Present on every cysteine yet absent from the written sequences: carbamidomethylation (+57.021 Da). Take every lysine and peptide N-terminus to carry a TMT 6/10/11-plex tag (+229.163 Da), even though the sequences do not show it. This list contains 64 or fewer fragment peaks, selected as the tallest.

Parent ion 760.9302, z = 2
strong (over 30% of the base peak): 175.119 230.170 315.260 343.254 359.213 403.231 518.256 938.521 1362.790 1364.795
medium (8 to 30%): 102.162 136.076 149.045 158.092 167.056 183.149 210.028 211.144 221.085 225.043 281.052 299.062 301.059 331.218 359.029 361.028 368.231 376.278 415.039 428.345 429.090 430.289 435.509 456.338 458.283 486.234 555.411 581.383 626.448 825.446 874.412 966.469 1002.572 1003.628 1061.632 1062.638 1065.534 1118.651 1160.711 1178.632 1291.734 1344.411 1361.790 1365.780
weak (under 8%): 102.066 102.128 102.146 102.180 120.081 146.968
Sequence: LIVAYVDDLDR
Confidence in the match: high, 99%
Close rivals: none found
Mods: only the fixed ones | Chemical formula: C66[13C]4H114N15[15N]O21 | Mass error: +0.6 ppm | Intensity explained: 41% | Bonds covered: 7 of 10 | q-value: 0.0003 | Measured neutral mass: 1519.846 Da
Matched peaks:
  136.076 Y immonium
  158.092 y1-NH3
  175.119 y1
  230.170 cleaved tag
  315.260 a1
  343.254 b1
  403.231 y3
  428.345 a2
  456.338 b2
  518.256 y4
  555.411 b3
  626.448 b4
  966.469 y8
  1065.534 y9
  1118.651 b8

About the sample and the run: organism=Rattus norvegicus. RIPA lysis, TCEP reduction, iodoacetamide alkylation, methanol/chloroform precipitation, trypsin/LysC digestion, TMT10plex labelling and pooling, TiO2 phosphopeptide enrichment; nano RP-LC MS/MS on an LTQ Orbitrap Elite with C18 PepMap columns. The peptides come from proteins digested with trypsin. Instrument = LTQ Orbitrap Elite.